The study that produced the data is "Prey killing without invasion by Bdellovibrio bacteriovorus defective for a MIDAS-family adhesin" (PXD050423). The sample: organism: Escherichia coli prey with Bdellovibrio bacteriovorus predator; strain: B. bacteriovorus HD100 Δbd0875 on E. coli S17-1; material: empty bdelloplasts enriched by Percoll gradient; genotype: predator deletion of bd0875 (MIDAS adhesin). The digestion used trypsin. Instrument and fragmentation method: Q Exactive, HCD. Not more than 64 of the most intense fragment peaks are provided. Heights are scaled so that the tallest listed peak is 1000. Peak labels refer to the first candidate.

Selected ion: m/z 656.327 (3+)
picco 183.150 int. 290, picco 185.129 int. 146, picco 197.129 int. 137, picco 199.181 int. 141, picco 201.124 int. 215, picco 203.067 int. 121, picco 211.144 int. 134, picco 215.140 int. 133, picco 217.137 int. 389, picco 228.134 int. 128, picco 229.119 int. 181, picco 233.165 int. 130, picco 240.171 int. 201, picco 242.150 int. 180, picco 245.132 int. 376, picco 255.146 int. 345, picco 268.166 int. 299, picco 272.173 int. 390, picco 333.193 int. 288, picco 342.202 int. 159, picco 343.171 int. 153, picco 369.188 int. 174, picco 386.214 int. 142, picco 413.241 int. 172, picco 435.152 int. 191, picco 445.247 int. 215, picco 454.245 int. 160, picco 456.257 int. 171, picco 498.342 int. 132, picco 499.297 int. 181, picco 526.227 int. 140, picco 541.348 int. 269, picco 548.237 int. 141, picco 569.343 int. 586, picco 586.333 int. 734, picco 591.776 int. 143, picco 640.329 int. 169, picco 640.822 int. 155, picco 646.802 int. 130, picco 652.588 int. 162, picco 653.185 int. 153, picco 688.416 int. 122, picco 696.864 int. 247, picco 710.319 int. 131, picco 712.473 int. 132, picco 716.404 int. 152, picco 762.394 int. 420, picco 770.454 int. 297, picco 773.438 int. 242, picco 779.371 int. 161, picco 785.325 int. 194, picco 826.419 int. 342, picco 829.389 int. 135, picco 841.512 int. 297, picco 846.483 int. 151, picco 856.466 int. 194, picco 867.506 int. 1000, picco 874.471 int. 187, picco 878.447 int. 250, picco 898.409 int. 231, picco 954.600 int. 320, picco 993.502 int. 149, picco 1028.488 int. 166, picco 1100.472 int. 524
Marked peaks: 867.506 is y8 | 586.333 is y5 | 1100.472 is b9 | 762.394 is y13²⁺ | 272.173 is y2 | 255.146 is y2-NH3 | 826.419 is y14²⁺ | 770.454 is y7 | 696.864 is y12²⁺ | 499.297 is y4 | 369.188 is y3-NH3 | 640.329 is y11²⁺ | 386.214 is y3 | 526.227 is internal IFQD[Cation:Na] | 203.067 is b2
Likeliest peptide: SDIQMIFQDPLASLNPR + a sodium ion in place of a proton (+21.982 Da) (site open)
Posterior probability: 0.90
Observed mass: 1965.959 Da